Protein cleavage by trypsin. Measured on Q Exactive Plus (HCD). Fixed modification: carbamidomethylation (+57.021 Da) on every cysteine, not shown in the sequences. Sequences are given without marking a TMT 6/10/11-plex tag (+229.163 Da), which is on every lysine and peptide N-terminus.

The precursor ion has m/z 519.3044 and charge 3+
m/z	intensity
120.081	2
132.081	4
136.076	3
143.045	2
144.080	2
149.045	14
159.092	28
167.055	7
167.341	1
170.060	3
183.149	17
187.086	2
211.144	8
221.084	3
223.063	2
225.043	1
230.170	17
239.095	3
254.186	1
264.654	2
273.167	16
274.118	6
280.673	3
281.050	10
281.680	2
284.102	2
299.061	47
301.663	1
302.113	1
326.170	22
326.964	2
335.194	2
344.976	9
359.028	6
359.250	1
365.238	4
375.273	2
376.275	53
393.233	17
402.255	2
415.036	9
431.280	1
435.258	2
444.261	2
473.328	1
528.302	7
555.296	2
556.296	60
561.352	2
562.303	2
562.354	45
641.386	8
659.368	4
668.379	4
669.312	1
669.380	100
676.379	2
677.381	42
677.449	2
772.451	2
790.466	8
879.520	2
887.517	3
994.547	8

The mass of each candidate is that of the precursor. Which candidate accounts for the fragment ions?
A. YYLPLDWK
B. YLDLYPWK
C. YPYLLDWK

A, namely YYLPLDWK. Count the b and y ions that match: 12 for A, 5 for B and 8 for C.

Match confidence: near certain, 99%
Fragment assignments: 376.28 is y1; 562.35 is y2; 281.68 is y2++; 677.38 is y3; 790.47 is y4; 887.52 is y5; 444.26 is y5++; 393.23 is b1; 556.30 is b2; 669.38 is b3; 879.52 is b5; 994.55 is b6; 359.25 is y1-NH3; 273.17 is y2-NH3++; 659.37 is y3-H2O; 772.45 is y4-H2O; 435.26 is y5-H2O++; 365.24 is a1; 528.30 is a2; 641.39 is a3; 183.15 is internal LP-CO; 211.14 is internal LP; 274.12 is internal DW-CO; 302.11 is internal DW; 326.17 is internal PLD; 136.08 is imm Y; 159.09 is imm W; 230.17 is intact tag